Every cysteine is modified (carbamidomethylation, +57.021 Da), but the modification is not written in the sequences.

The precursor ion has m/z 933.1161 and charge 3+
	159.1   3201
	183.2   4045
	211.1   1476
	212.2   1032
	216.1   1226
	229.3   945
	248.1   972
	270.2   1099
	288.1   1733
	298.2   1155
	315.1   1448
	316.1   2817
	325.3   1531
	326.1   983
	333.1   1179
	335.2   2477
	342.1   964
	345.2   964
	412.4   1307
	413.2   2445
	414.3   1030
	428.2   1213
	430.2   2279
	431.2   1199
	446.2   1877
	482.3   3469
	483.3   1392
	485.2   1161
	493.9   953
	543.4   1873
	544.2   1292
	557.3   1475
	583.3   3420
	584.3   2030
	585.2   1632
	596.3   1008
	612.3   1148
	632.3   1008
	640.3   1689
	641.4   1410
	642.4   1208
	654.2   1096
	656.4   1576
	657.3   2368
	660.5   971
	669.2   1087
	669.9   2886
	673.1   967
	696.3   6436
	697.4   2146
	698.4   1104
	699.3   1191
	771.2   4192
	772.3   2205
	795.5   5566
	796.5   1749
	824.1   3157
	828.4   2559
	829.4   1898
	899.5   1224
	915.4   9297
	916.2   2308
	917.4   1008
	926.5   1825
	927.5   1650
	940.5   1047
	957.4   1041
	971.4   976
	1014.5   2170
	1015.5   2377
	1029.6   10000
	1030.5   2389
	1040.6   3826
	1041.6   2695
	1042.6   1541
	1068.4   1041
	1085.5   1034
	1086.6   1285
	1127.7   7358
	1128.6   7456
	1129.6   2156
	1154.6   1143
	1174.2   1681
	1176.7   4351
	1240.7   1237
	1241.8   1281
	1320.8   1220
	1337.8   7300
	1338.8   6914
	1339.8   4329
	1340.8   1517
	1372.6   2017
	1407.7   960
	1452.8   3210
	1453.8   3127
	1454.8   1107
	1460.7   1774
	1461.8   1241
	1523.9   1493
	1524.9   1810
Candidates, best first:
1. WENPLMGWASTADPLSNMVLTFSTK selected as M+1 (60%)
2. WENPLMGWASTADPLSN[+0.9840]MVLTFSTK (15%)
3. WEN[+0.9840]PLMGWASTADPLSNMVLTFSTK (10%)
From protein: NADH dehydrogenase [ubiquinone] iron-sulfur protein 4, mitochondrial (NDUFS4, O43181)
Location: 107-131
Precursor neutral mass: 2796.326 Da (M+1 peak)
Fragment ions, assuming the first:
1127.7 y10
1337.8 y12
1338.8 y12 isotope
696.3 y6
795.5 y7
1040.6 y9
482.3 y4
583.3 y5
1452.8 y13
159.1 W immonium
1453.8 y13 isotope
316.1 b2
1041.6 y9 isotope
828.4 b7
335.2 y3
430.2 b3
1014.5 b8
697.4 y6 isotope
926.5 y8
796.5 y7 isotope
288.1 a2
640.3 b5
1523.9 y14
483.3 y4 isotope
1240.7 y11
612.3 a5
1085.5 b9
248.1 y2
673.1 b12++

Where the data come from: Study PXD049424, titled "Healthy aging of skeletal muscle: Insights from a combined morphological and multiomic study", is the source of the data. The sample was taken from Homo sapiens. Sample details: material: skeletal muscle biopsy; clinical group: healthy (no neuromuscular disorder); extract: whole tissue protein lysate, tryptic digest. The sample was digested using trypsin. Instrument: Orbitrap Fusion Lumos, HCD. Fragments were measured at unit resolution, so match them within 0.5 m/z.